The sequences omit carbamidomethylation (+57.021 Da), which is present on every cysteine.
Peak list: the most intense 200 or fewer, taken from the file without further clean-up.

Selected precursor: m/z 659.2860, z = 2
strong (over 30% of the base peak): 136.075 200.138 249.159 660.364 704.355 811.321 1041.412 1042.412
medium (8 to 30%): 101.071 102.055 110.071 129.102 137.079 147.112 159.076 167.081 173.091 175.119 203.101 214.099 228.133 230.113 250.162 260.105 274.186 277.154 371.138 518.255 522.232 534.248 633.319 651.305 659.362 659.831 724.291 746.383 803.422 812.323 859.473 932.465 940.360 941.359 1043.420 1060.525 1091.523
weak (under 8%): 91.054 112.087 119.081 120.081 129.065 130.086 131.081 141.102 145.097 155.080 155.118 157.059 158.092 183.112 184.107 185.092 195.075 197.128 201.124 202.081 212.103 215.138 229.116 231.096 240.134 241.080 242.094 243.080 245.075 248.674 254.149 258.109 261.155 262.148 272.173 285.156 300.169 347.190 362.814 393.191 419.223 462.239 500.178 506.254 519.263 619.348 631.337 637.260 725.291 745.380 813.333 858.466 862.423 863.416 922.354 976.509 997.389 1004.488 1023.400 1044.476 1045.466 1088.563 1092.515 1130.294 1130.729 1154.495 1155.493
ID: YITESSDEMSR 0.99
PTMs: none; Theoretical neutral mass: 1316.5554 Da; Precursor mass error: +1.5 ppm; Explained intensity: 48%; Cleavages seen: 10 of 10; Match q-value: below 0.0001; Source protein: CNTNAP2 (MEDL_49520, A0A8S3TT67); Residues the ladder does not order: none
Fragment assignments:
y1: 175.119
y2: 262.148
y3: 393.191
y4: 522.232
y5: 637.260
y6: 724.291
y7: 811.321
y8: 940.360
y9: 1041.412
y10: 1154.495
b2: 277.154
y1-NH3: 158.092
y8-H2O: 922.354
y9-H2O: 1023.400
a2: 249.159
int(IT-H2O): 197.128
int(TE-CO): 203.101
int(IT): 215.138
int(TE): 231.096
int(DE): 245.075
immonium E: 102.055
immonium R-NH3: 112.087
immonium Y: 136.075
immonium Y iso1: 137.079
a2 iso1: 250.162
y6 iso1: 725.291
y7 iso1: 812.323
y7 iso2: 813.333
y8 iso1: 941.359
y9 iso1: 1042.412
y9 iso2: 1043.420
y10 iso1: 1155.493
Probably mixed in: TGATQINIGNAEK [z=2] - y1 147.112, b2 159.076, b3 230.113, y3 347.190, y5 518.255, y6 631.337, y7 745.380, y8 858.466

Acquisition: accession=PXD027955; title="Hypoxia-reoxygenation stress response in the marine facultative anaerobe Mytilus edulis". organism=Mytilus edulis. Sample details: material: digestive gland mitochondria; extract: phosphoprotein enrichment; treatment: hypoxia-reoxygenation (10 min anoxia, 15 min reoxygenation). Proteins were proteolysed with trypsin. The peptides were measured on Q Exactive.